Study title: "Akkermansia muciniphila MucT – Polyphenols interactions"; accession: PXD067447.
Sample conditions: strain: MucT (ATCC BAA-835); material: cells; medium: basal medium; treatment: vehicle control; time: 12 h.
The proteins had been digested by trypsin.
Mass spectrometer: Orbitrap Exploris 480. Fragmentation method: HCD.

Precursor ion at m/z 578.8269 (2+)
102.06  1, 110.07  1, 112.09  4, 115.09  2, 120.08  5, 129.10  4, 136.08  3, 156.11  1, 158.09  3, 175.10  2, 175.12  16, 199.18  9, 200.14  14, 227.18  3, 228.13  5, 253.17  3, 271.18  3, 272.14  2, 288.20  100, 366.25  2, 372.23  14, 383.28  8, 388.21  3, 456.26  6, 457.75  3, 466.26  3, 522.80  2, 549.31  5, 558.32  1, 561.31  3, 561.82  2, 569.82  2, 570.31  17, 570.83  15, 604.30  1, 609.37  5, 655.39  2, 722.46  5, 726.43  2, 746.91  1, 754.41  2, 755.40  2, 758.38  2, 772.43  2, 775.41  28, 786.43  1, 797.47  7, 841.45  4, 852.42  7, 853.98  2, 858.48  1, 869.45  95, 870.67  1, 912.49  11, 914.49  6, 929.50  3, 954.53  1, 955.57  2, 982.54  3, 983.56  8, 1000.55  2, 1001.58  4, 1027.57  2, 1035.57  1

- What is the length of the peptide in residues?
  The peptide has 10 residues.

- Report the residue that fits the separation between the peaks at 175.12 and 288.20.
  With a residue mass of 113.08, leucine or isoleucine (L/I) matches the gap of 113.08.

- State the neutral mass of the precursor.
  1155.639 Da. Working: subtract the proton mass 1.00728 from the m/z, then multiply by 2.

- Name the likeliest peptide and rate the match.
  NIADALRDIR (0.99)

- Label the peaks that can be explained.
  y2 (288.20); b8 (869.45); p-NH3²⁺ (570.31); y1 (175.12); y6²⁺ (372.23); a2 (200.14); y8-NH3 (912.49); b8-NH3 (852.42); y8-H2O²⁺ (456.26); b2 (228.13); y7-NH3 (841.45); immonium R-NH3 (112.09); b9 (982.54); y1-NH3 (158.09); a3 (271.18); RD internal (272.14); p-H2O²⁺ (569.82); y5-NH3 (655.39); a9 (954.53); y7 (858.48)